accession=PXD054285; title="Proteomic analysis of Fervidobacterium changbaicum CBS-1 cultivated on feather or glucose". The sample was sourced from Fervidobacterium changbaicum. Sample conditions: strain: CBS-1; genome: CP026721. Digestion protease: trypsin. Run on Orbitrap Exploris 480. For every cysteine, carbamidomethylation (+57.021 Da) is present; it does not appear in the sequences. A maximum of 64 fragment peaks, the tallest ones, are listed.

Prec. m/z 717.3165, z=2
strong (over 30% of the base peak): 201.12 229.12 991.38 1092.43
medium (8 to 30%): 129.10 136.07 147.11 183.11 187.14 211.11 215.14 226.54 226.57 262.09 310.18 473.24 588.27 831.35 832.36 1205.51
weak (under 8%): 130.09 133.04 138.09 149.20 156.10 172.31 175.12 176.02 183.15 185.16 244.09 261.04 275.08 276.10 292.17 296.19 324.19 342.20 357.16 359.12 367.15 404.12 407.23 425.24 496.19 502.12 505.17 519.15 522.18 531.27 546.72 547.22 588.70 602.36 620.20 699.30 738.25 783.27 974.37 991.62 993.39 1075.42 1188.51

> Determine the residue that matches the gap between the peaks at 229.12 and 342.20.
The gap amounts to 113.08; the matching residue is leucine or isoleucine (L/I) at residue mass 113.08.

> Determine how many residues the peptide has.
It contains 11 residues.

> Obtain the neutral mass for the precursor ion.
1432.618 Da [(m/z − 1.00728) × 2].

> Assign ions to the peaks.
129.10 y1-H2O, 130.09 y1-NH3, 133.04 Imm-C(cam), 136.07 Imm-Y, 147.11 y1, 187.14 int. IT-CO, 201.12 a2, 211.11 b2-H2O, 215.14 int. IT, 229.12 b2, 244.09 int. NE, 262.09 int. TC, 275.08 int. CN, 292.17 y2-H2O, 310.18 y2, 324.19 b3-H2O, 342.20 b3, 359.12 int. NED, 404.12 int. CNE, 425.24 b4-H2O, 473.24 y3, 496.19 y7(2+), 519.15 int. CNED, 546.72 y8(2+), 547.22 y8(2+)+i, 588.27 y4, 699.30 y5-H2O, 831.35 y6, 991.38 y7, 1092.43 y8, 1205.51 y9

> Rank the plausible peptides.
EVITCNEDYYK (near certain, 99%)

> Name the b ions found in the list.
b2 and b3.

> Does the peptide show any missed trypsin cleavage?
None were missed.

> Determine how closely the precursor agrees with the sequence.
The calculated value is m/z 717.3163, and the resulting error is +0.3 ppm.

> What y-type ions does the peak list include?
y1, y2, y3, y4, y6, y7, y8 and y9.